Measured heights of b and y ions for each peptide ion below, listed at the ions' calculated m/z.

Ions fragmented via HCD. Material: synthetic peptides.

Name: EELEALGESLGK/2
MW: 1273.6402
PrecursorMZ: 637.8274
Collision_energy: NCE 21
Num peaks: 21
147.113 3 y1
204.134 14 y2
259.092 31 b2
317.218 3 y3
372.177 13 b3
404.250 15 y4
452.243 3 y9^2+
501.219 10 b4
508.785 18 y10^2+
533.293 8 y5
572.256 12 b5
590.314 100 y6
685.340 13 b6
703.398 50 y7
742.362 3 b7
774.436 56 y8
871.404 2 b8
903.478 33 y9
958.436 1 b9
1016.562 24 y10
1128.542 1 b11

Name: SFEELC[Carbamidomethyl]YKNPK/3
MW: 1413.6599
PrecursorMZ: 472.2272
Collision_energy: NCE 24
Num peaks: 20
147.113 1 y1
235.108 16 b2
243.655 1 y4^2+
244.166 5 y2
325.187 1 y5^2+
358.208 3 y3
364.150 1 b3
405.202 4 y6^2+
461.744 12 y7^2+
486.303 2 y4
493.193 1 b4
526.266 17 y8^2+
586.258 1 b9^2+
590.787 100 y9^2+
606.277 1 b5
649.367 4 y5
664.321 10 y10^2+
809.397 4 y6
922.482 2 y7
1051.524 1 y8

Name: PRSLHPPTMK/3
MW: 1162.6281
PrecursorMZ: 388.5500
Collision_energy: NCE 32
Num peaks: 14
147.113 37 y1
238.631 5 y4^2+
254.161 8 b2
278.153 32 y2
287.157 50 y5^2+
296.172 31 b5^2+
341.193 13 b3
344.698 15 b6^2+
393.224 5 b7^2+
443.748 24 b8^2+
454.277 50 b4
476.254 60 y4
573.307 45 y5
591.336 100 b5

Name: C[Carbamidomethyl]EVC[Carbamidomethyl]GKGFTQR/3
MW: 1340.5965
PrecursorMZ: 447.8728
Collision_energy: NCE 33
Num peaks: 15
175.119 47 y1
290.081 23 b2
303.178 6 y2
368.709 11 y6^2+
389.149 9 b3
397.219 17 y7^2+
404.225 31 y3
477.235 92 y8^2+
526.769 35 y9^2+
551.294 26 y4
591.290 14 y10^2+
608.315 100 y5
736.410 10 y6
793.432 39 y7
953.462 14 y8